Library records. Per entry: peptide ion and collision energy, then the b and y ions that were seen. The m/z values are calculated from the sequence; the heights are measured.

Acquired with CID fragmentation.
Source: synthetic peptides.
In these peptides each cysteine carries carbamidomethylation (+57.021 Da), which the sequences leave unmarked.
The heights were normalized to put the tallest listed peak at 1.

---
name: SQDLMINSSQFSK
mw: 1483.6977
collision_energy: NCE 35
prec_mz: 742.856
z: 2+
peaks:
  216.0979: 0.038  # b2+
  234.1448: 0.050  # y2+
  331.1248: 0.200  # b3+
  381.2133: 0.200  # y3+
  399.1931: 0.038  # y7++
  444.2089: 0.175  # b4+
  509.2718: 0.112  # y4+
  521.2553: 0.012  # y9++
  575.2494: 0.325  # b5+
  596.3038: 0.325  # y5+
  635.3108: 0.050  # y11++
  683.3359: 0.312  # y6+
  688.3334: 0.513  # b6+
  699.3401: 0.162  # y12++
  797.3788: 1.000  # y7+
  802.3763: 0.112  # b7+
  889.4084: 0.075  # b8+
  910.4629: 0.913  # y8+
  976.4404: 0.050  # b9+
  1041.5034: 0.750  # y9+
  1104.4990: 0.112  # b10+
  1154.5874: 0.175  # y10+
  1251.5674: 0.125  # b11+
  1269.6144: 0.350  # y11+
  1338.5995: 0.137  # b12+

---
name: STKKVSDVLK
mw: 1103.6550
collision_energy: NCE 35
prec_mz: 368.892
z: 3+
peaks:
  130.6021: 0.022  # y2++
  147.1128: 0.413  # y1+
  189.0870: 0.304  # b2+
  223.1421: 0.022  # b4++
  237.6497: 0.043  # y4++
  260.1969: 0.174  # y2+
  272.6763: 0.304  # b5++
  281.1658: 0.130  # y5++
  316.1923: 0.065  # b6++
  317.1819: 0.087  # b3+
  330.7000: 0.196  # y6++
  359.2653: 0.717  # y3+
  373.7058: 0.109  # b7++
  394.7475: 0.217  # y7++
  423.2400: 0.304  # b8++
  445.2769: 0.239  # b4+
  458.7949: 1.000  # y8++
  474.2922: 0.304  # y4+
  479.7820: 0.522  # b9++
  509.3188: 0.261  # y9++
  544.3453: 0.152  # b5+
  561.3243: 0.565  # y5+
  631.3774: 0.043  # b6+
  660.3926: 0.130  # y6+
  746.4043: 0.043  # b7+
  788.4876: 0.130  # y7+
  845.4727: 0.065  # b8+

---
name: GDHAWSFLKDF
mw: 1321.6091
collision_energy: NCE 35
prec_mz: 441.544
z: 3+
peaks:
  166.0863: 0.770  # y1+
  261.6497: 0.130  # y4++
  281.1132: 0.060  # y2+
  284.1191: 0.130  # b5++
  310.1146: 0.040  # b3+
  327.6352: 0.260  # b6++
  335.1840: 0.400  # y5++
  378.7000: 0.320  # y6++
  381.1517: 0.030  # b4+
  401.1694: 0.490  # b7++
  409.2082: 0.300  # y3+
  457.7114: 0.050  # b8++
  471.7396: 0.020  # y7++
  507.2582: 0.020  # y8++
  522.2922: 1.000  # y4+
  567.2310: 0.250  # b5+
  579.2723: 0.620  # b10++
  654.2631: 0.210  # b6+
  669.3607: 0.280  # y5+
  756.3926: 0.060  # y6+
  801.3315: 0.050  # b7+

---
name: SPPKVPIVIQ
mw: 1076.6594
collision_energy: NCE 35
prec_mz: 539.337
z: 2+
peaks:
  185.0921: 0.070  # b2+
  260.1605: 0.420  # y2+
  282.1448: 0.020  # b3+
  359.2289: 0.060  # y3+
  360.2262: 0.020  # b7++
  398.7682: 0.010  # y7++
  410.2398: 0.170  # b4+
  447.2946: 0.220  # y8++
  466.3024: 0.630  # b9++
  472.3130: 0.080  # y4+
  495.8210: 0.140  # y9++
  509.3082: 0.380  # b5+
  569.3657: 0.280  # y5+
  606.3610: 0.030  # b6+
  668.4341: 0.070  # y6+
  719.4450: 0.160  # b7+
  796.5291: 0.020  # y7+
  818.5134: 0.940  # b8+
  893.5818: 0.440  # y8+
  931.5975: 1.000  # b9+

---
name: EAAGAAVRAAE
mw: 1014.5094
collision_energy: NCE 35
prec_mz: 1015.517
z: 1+
peaks:
  329.1456: 0.020  # b4+
  400.1827: 0.060  # b5+
  446.2358: 0.020  # y4+
  471.2198: 0.050  # b6+
  545.3042: 0.760  # y5+
  570.2882: 0.080  # b7+
  616.3413: 0.020  # y6+
  687.3784: 0.020  # y7+
  726.3893: 0.160  # b8+
  744.3999: 0.020  # y8+
  797.4265: 0.090  # b9+
  815.4370: 0.220  # y9+
  868.4636: 0.260  # b10+
  886.4741: 1.000  # y10+

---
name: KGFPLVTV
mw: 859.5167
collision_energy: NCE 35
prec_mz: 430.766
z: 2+
peaks:
  219.1339: 0.650  # y2+
  318.2024: 0.050  # y3+
  333.1921: 0.070  # b3+
  372.2262: 0.280  # b7++
  528.3392: 0.080  # y5+
  543.3289: 0.070  # b5+
  642.3973: 1.000  # b6+
  675.4076: 0.010  # y6+
  743.4450: 0.710  # b7+

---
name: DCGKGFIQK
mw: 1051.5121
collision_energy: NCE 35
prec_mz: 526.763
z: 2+
peaks:
  275.1714: 0.030  # y2+
  276.0649: 0.060  # b2+
  333.0863: 0.020  # b3+
  388.2554: 0.030  # y3+
  389.2345: 0.030  # y7++
  461.1813: 0.030  # b4+
  469.2498: 1.000  # y8++
  518.2028: 0.330  # b5+
  535.3239: 0.010  # y4+
  592.3453: 0.220  # y5+
  665.2712: 0.040  # b6+
  720.4403: 0.040  # y6+
  777.4617: 0.220  # y7+
  778.3552: 0.190  # b7+
  906.4138: 0.090  # b8+

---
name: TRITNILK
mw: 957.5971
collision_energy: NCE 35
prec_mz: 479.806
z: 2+
peaks:
  147.1128: 0.120  # y1+
  258.1561: 0.030  # b2+
  260.1969: 0.160  # y2+
  293.6690: 0.010  # b5++
  350.2110: 0.080  # b6++
  371.2401: 0.010  # b3+
  373.2809: 0.030  # y3+
  406.7531: 0.020  # b7++
  429.2820: 0.010  # y7++
  472.2878: 0.040  # b4+
  586.3307: 0.280  # b5+
  588.3715: 0.030  # y5+
  699.4148: 1.000  # b6+
  701.4556: 0.110  # y6+
  812.4988: 0.980  # b7+

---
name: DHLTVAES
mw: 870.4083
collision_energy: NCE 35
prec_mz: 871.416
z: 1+
peaks:
  253.0931: 0.030  # b2+
  366.1772: 0.210  # b3+
  405.1980: 0.020  # y4+
  467.2249: 0.110  # b4+
  506.2457: 0.010  # y5+
  566.2933: 0.240  # b5+
  619.3297: 0.180  # y6+
  637.3304: 0.500  # b6+
  756.3887: 0.050  # y7+
  766.3730: 1.000  # b7+

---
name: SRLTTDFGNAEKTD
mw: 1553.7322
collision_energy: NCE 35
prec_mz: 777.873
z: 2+
peaks:
  357.2245: 0.010  # b3+
  363.1874: 0.090  # y3+
  458.2722: 0.030  # b4+
  492.2300: 0.040  # y4+
  496.7434: 0.030  # b9++
  532.2620: 0.060  # b10++
  559.3198: 0.040  # b5+
  563.2672: 0.030  # y5+
  596.7833: 0.030  # b11++
  656.3068: 0.020  # y12++
  660.8307: 0.080  # b12++
  674.3468: 1.000  # b6+
  677.3101: 0.030  # y6+
  711.3546: 0.590  # b13++
  734.3315: 0.100  # y7+
  821.4152: 0.160  # b7+
  878.4366: 0.070  # b8+
  881.4000: 0.570  # y8+
  992.4796: 0.150  # b9+
  996.4269: 0.030  # y9+
  1063.5167: 0.260  # b10+
  1097.4746: 0.020  # y10+
  1192.5593: 0.770  # b11+
  1198.5222: 0.010  # y11+
  1311.6063: 0.020  # y12+
  1320.6543: 0.100  # b12+